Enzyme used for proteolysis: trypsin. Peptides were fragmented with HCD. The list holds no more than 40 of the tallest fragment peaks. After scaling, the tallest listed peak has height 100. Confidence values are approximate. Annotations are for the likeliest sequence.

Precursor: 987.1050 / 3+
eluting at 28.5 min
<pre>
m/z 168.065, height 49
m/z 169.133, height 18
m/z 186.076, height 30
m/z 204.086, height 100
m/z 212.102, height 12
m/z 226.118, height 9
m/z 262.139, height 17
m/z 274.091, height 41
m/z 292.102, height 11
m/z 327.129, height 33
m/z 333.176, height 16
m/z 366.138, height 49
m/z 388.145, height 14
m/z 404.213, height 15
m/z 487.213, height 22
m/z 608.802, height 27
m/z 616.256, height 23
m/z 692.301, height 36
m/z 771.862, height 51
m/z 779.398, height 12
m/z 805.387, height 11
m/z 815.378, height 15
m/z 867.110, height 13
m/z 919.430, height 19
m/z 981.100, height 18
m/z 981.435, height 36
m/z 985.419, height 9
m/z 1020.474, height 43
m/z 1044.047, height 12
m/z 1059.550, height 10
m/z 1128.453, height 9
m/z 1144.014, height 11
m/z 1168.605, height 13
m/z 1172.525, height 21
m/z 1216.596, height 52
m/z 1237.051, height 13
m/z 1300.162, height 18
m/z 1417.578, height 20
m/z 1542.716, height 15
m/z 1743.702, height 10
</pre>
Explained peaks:
y2 +DK 262.14
y3 +A 333.18
y4 +A 404.21
y6 +C(+57.02)Q 692.30
y7 +I 805.39
y8 +N 919.43
y9 +T 1020.47
y11 +PV 1216.60
y11++ 608.80
y14 +PND 1542.72
y14++ 771.86
y15++ +S 815.38
y24++ 1144.01
y25++ +G 1172.53
y26++ +E 1237.05
b4 388.15
b5 +V 487.21
b6 +E 616.26
b11 985.42
b17 1417.58
b20 +PND 1743.70
p-H2O+++ 981.10
PN internal 212.10
PND internal 327.13
p-H2O+++ isotope 981.44
Best hit: SDQGVEGPGGTGGSGSSPNDPVTNIC(+57.02)QAADK
Probability: 99%
Formula: C117H187N37O51S; Calculated monoisotopic mass: 2958.2897 Da; Precursor error: +1.2 ppm; Cleavages seen: 15 of 30; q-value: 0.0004